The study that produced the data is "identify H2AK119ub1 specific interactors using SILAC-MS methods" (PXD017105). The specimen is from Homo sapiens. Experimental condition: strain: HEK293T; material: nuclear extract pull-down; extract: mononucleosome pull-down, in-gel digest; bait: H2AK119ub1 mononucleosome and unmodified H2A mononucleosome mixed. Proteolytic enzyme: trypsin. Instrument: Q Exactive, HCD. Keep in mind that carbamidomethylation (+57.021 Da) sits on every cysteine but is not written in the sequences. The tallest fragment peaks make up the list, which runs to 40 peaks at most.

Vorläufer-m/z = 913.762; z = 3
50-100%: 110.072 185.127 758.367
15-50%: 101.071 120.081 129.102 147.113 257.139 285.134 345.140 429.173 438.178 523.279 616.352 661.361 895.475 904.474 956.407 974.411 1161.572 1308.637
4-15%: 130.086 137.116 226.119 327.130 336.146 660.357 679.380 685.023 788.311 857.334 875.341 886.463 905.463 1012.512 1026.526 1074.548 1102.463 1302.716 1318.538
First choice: HFCQTNSVQTDLFSSTKPQEEQK (99%)
Modifications: only the fixed ones
Calculated mass: 2738.2606 Da
Intensity explained: 65%
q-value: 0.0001
From protein: Bifunctional 3'-5' exonuclease/ATP-dependent helicase WRN (WRN, Q14191)
Taxon: Homo sapiens
Observed mass: 2738.264 Da
Ions assigned:
101.071 imm(Q)
110.072 imm(H)
120.081 imm(F)
129.102 y1-H2O
130.086 y1-NH3
147.113 y1
226.119 internal-PQ
257.139 a2
285.134 b2
327.130 internal-QTD-H2O
345.140 internal-QTD
429.173 b7-H2O 2+
438.178 b7 2+
758.367 y6
788.311 b6
857.334 b7-H2O
875.341 b7
886.463 y7
956.407 b8-H2O
974.411 b8
1074.548 y9
1102.463 b9
1161.572 y10
1308.637 y11
1318.538 b11